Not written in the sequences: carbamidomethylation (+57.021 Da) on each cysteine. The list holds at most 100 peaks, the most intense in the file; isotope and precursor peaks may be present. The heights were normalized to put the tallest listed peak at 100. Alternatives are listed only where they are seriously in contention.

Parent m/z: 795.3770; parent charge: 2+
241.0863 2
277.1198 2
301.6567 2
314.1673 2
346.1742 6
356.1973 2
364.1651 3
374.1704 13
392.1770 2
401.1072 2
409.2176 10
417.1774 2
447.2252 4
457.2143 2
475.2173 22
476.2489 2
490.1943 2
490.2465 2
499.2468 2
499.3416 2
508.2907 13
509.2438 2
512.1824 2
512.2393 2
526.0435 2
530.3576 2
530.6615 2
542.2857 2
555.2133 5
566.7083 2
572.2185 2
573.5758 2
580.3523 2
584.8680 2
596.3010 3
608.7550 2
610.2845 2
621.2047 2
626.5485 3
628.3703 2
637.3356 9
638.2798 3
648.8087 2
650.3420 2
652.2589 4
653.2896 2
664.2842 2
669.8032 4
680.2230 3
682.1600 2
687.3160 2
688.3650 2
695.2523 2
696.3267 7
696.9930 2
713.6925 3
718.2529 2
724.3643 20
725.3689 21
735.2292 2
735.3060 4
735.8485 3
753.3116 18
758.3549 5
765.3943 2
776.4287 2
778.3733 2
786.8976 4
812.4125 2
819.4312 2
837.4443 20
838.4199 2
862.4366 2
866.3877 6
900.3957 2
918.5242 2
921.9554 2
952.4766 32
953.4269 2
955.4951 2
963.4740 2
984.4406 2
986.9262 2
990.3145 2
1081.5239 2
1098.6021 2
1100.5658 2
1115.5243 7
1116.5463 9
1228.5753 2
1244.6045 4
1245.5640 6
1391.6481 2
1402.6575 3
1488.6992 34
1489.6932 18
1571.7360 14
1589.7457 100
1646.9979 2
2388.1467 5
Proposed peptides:
1. TPFEYDISEVSFR: very high, 99%
Elemental formula: C73H104N16O24 | Calculated monoisotopic mass: 1588.7409 Da | Precursor mass error: -0.9 ppm | Matched intensity: 65% | Backbone bonds with an ion: 10 of 12 | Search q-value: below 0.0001 | Neutral mass: 1588.739 Da | Order taken from the database: S11-R13
Ions assigned: 409.2176 y3 +SFR, 508.2907 y4 +V, 637.3356 y5 +E, 724.3643 y6 +S, 837.4443 y7 +I, 952.4766 y8 +D, 1115.5243 y9 +Y, 1391.6481 y11 +FE, 696.3267 y11++, 1488.6992 y12 +P, 346.1742 b3 +TPF, 475.2173 b4 +E, 638.2798 b5 +Y, 753.3116 b6 +D, 866.3877 b7 +I, 953.4269 b8 +S, 819.4312 y7-H2O, 687.3160 y11-H2O++, 735.8485 y12-H2O++, 457.2143 b4-H2O, 735.3060 b6-H2O, 447.2252 a4, 610.2845 a5, 1589.7457 precursor, 277.1198 internal-FE, 374.1704 internal-PFE, 652.2589 internal-PFEYD, 1489.6932 y12 M+1

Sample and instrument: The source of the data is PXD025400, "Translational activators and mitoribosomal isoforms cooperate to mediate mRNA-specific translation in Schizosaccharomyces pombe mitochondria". The material is from Schizosaccharomyces pombe 927. The proteins underwent trypsin digestion. Which instrument? timsTOF Pro.